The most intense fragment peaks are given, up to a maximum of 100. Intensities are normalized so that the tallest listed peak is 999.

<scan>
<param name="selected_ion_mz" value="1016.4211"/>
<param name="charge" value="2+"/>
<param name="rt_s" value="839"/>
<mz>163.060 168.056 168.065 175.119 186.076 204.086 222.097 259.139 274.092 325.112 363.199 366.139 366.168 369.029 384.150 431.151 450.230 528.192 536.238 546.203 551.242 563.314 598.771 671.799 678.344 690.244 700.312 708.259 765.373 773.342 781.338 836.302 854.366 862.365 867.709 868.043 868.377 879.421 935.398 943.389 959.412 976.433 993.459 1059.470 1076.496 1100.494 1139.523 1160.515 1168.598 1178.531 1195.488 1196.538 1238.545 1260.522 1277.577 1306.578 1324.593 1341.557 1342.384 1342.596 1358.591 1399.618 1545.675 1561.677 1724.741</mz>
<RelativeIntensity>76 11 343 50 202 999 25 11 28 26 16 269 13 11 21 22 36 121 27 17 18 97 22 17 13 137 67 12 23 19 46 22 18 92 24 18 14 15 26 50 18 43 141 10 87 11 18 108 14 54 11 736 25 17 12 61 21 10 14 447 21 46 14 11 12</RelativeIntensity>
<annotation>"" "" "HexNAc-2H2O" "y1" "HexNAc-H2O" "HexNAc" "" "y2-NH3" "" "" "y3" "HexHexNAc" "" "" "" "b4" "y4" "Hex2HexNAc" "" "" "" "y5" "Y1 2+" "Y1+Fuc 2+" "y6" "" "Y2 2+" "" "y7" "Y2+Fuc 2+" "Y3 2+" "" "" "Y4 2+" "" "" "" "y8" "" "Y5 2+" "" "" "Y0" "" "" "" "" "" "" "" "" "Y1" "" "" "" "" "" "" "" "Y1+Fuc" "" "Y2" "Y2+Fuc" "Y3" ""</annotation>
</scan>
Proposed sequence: N(HexNAc2Hex3Fuc1)NSDISSTR - good
Modified residues: an N-glycan of composition HexNAc2Hex3Fuc1 on N1; Formula: C77H130N16O47; Calculated monoisotopic mass: 2030.8274 Da; Explained intensity: 78%; Bond coverage: 7 of 8; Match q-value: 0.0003; Precursor neutral mass: 2030.828 Da

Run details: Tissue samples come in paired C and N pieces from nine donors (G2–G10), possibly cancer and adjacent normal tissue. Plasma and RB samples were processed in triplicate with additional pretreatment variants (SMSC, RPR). Protease: trypsin. The data were collected using HCD fragmentation.